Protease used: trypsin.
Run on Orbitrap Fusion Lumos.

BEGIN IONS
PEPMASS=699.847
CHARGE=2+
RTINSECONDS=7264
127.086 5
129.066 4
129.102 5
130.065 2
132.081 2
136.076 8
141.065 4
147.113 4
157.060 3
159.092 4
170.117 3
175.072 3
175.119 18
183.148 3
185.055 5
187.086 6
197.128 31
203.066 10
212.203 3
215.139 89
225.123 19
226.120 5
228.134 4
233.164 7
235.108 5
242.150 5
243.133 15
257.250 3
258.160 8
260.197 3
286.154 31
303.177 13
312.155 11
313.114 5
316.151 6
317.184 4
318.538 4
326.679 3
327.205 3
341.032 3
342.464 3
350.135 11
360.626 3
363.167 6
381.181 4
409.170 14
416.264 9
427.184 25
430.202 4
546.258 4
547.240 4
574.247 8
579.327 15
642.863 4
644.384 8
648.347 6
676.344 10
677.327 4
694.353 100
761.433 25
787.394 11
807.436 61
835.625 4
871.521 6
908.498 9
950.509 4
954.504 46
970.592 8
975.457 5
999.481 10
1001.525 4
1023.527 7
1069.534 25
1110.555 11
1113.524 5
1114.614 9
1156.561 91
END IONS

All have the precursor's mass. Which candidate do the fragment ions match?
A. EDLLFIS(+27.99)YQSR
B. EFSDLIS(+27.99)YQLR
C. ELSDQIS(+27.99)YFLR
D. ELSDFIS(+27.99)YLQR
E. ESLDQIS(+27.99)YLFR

D - ELSDFIS(+27.99)YLQR. Matched b and y ions per candidate: 1 for A, 5 for B, 5 for C, 10 for D and 3 for E.

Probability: 90%
Interpreted peaks: y1 = 175.119, y2 = 303.177, y3 = 416.264, y4 = 579.327, y5 = 694.353, y6 = 807.436, y7 = 954.504, y8 = 1069.534, y9 = 1156.561, b2 = 243.133, y2-NH3 = 286.154, y5-H2O = 676.344, y5-NH3 = 677.327, b2-H2O = 225.123, b3-H2O = 312.155, b4-H2O = 427.184, b5-H2O = 574.247, a2 = 215.139, int(SD-CO) = 175.072, int(SD-H2O) = 185.055, int(SD) = 203.066, int(LQ) = 242.150, int(LSD) = 316.151, int(SDF) = 350.135, imm Y = 136.076